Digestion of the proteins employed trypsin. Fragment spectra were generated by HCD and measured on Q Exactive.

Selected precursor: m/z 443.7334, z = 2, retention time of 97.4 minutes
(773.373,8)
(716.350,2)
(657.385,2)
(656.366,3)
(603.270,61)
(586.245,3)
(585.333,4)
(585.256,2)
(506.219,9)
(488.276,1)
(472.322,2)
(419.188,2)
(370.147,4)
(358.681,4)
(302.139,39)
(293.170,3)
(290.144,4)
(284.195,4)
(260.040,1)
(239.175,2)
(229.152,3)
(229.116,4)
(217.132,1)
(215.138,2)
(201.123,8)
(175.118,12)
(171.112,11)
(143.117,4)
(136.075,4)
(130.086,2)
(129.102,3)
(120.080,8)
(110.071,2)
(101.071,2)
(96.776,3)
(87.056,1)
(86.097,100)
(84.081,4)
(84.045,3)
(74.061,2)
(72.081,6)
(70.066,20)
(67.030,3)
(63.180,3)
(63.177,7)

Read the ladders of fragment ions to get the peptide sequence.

The precursor sits at m/z 443.7334 with charge 2+, so the neutral mass is 885.452 Da.

y series (read from the C-terminus; start 19.018, water plus a proton):
y1 175.118: +156.100 = R
y2 290.144: +115.026 = D
y3 419.188: +129.044 = E
y4 506.219: +87.031 = S
y5 603.270: +97.051 = P
y6 716.350: +113.080 = L/I
y7 773.373: +57.023 = G
Final y -> MH+: 113.09 = L/I

Here is the b series, read from the N-terminus and starting from a proton (1.007):
b2 171.112: +170.105 = a gap (could be A + V, or G + L/I, in either order)
b3 284.195: +113.083 = L/I

Match: LGLPSEDR, calculated mass 885.456 Da. Note that the steps do not separate L from I.

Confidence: 0.99
Peak annotations: 86.097 = L/I immonium | 603.270 = y5 | 302.139 = y5²⁺ | 70.066 = P immonium | 175.118 = y1 | 171.112 = b2 | 506.219 = y4 | 773.373 = y7 | 284.195 = b3 | 358.681 = y6²⁺ | 290.144 = y2 | 143.117 = a2 | 84.045 = E-H2O immonium | 586.245 = y5-NH3 | 419.188 = y3 | 716.350 = y6 | 585.256 = y5-H2O